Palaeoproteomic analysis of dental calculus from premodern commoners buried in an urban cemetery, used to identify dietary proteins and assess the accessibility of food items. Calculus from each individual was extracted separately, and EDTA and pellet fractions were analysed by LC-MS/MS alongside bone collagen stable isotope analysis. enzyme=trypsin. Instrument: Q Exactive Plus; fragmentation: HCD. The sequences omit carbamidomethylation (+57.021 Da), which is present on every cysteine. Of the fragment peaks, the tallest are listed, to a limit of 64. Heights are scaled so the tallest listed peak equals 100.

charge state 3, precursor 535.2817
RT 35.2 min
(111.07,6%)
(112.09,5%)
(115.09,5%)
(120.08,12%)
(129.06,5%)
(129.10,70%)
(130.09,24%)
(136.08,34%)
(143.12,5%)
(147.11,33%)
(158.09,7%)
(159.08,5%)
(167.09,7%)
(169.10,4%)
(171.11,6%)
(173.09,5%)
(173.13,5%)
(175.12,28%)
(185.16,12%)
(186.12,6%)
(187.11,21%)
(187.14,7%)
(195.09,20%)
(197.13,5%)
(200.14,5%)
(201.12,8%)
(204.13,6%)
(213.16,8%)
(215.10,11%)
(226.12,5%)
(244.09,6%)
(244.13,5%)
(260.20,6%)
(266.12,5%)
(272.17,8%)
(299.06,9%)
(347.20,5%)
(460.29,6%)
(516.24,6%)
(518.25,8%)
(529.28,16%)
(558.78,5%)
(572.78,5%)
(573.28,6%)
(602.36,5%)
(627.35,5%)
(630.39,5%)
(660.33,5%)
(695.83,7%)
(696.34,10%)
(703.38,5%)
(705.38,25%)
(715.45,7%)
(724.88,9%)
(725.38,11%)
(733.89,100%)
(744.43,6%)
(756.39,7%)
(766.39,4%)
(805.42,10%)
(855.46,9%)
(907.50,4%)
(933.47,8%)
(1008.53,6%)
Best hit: HGSSARTYNGLITAR
Certainty: 0.99
Elemental formula: C67H110N24O22; Calculated mass: 1602.8227 Da; Precursor error: +0.4 ppm; Intensity explained: 46%; Bonds covered: 10 of 14; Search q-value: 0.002; Peptide ends: one end was not made by the enzyme; Order not fixed by the main ion series: S3-R6, T13-A14
Peak identities:
- 175.12: y_1
- 347.20: y_3
- 460.29: y_4
- 630.39: y_6
- 744.43: y_7
- 907.50: y_8
- 1008.53: y_9
- 705.38: y_13^2
- 733.89: y_14^2
- 195.09: b_2
- 516.24: b_10^2
- 572.78: b_11^2
- 158.09: y_1-NH3
- 724.88: y_14-H2O^2
- 725.38: y_14-NH3^2
- 167.09: a_2
- 529.28: prec-H2O^3
- 143.12: internal-GL-CO
- 159.08: internal-SA
- 171.11: internal-GL
- 173.09: internal-TA
- 112.09: immonium R-NH3
- 136.08: immonium Y
- 573.28: b_11^2 M+1